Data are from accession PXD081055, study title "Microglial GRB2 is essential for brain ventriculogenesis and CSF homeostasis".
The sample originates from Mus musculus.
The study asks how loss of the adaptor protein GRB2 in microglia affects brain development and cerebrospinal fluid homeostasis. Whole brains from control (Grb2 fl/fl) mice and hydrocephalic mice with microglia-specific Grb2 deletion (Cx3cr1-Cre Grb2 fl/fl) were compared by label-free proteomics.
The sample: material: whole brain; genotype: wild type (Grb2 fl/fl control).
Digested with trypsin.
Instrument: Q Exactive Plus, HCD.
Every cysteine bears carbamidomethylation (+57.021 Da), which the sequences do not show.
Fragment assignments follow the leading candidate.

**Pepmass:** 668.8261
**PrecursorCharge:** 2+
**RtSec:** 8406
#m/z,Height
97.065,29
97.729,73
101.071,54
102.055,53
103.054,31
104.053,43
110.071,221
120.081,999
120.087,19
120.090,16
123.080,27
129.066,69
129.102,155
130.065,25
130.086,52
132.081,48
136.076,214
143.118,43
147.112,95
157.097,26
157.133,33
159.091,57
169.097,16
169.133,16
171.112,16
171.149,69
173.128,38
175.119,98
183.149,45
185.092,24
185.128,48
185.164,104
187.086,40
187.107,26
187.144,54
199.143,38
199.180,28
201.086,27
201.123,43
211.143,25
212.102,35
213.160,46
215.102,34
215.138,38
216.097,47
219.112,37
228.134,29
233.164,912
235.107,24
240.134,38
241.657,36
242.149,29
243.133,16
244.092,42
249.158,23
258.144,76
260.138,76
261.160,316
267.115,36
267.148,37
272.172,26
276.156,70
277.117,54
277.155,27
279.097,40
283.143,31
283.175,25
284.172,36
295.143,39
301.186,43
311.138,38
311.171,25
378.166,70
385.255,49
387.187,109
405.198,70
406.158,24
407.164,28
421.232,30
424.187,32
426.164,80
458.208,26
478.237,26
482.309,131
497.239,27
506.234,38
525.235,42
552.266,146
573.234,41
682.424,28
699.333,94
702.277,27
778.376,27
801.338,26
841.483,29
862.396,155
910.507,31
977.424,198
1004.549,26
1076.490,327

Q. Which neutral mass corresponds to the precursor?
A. Neutral mass: 1335.638 Da; formula: (m/z − 1.00728) × 2.

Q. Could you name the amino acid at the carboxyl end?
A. K, lysine.

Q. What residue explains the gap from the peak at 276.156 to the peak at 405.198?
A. It works out to 129.042, which fits glutamate (E) (residue mass 129.043).

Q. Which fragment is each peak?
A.
| m/z | ion |
|---|---|
| 147.112 | y(1) +K |
| 276.156 | y(2) +E |
| 405.198 | y(3) +E |
| 552.266 | y(4) +F |
| 699.333 | y(5) +F |
| 862.396 | y(6) +Y |
| 977.424 | y(7) +D |
| 1076.490 | y(8) +V |
| 261.160 | b(2) +FI |
| 129.102 | y(1)-H2O |
| 130.086 | y(1)-NH3 |
| 258.144 | y(2)-H2O |
| 387.187 | y(3)-H2O |
| 233.164 | a(2) |
| 185.164 | int IV-CO |
| 187.107 | int VD-CO |
| 213.160 | int IV |
| 215.102 | int VD |
| 267.148 | int FF-CO |
| 277.117 | int FE |
| 279.097 | int DY |
| 283.143 | int YF-CO |
| 295.143 | int FF |
| 311.138 | int YF |
| 378.166 | int VDY |
| 406.158 | int FEE |
| 424.187 | int FFE |
| 426.164 | int DYF |
| 458.208 | int YFF |
| 525.235 | int VDYF |
| 573.234 | int DYFF |
| 102.055 | imm(E) |
| 120.081 | imm(F) |
| 136.076 | imm(Y) |

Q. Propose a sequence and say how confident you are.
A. FIVDYFFEEK
Match probability: 99%
Other candidates: none in contention

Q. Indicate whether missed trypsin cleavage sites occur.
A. No, none.

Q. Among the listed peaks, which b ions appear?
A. b2.

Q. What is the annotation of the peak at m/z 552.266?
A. Identity of m/z 552.266: y(4) - the last 4 residues (FEEK), charge 1+.